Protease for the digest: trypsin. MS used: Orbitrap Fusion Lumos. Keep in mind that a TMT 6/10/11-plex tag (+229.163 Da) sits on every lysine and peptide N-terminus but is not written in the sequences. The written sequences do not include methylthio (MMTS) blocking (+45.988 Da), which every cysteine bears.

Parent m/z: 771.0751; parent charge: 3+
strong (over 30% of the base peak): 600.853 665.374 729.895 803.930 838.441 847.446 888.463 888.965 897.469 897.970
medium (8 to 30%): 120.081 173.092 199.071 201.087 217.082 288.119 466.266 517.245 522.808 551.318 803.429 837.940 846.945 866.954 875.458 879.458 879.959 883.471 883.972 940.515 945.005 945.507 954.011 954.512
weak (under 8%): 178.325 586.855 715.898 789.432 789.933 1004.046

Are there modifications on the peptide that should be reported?
No, nothing to report.

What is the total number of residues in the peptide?
The peptide is 18 residues long.

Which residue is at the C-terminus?
Serine (S)

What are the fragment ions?
120.081 imm F
173.092 int AE-CO
201.087 int AE
217.082 y2-H2O
288.119 y3-H2O
466.266 b5 2+
517.245 b3
522.808 b6 2+
551.318 b7 2+
600.853 b8 2+
665.374 b9 2+
729.895 b10 2+
803.429 b11 2+
803.930 b11 2+ M+1
837.940 b12-H2O 2+
838.441 b12-H2O 2+ M+1
846.945 b12 2+
847.446 b12 2+ M+1
888.463 b13-H2O 2+
888.965 b13-H2O 2+ M+1
897.469 b13 2+
897.970 b13 2+ M+1
945.005 b14-H2O 2+
945.507 b14-NH3 2+
954.011 b14 2+
954.512 b14 2+ M+1

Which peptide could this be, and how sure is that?
DGDGKIGVEEFSTLVAES, probability 99%

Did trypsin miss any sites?
Missed cleavage count: 1; located after K5.

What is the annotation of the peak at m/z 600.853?
mz=600.853; ion=b8 2+; description=the first 8 residues (DGDGKIGV), charge 2+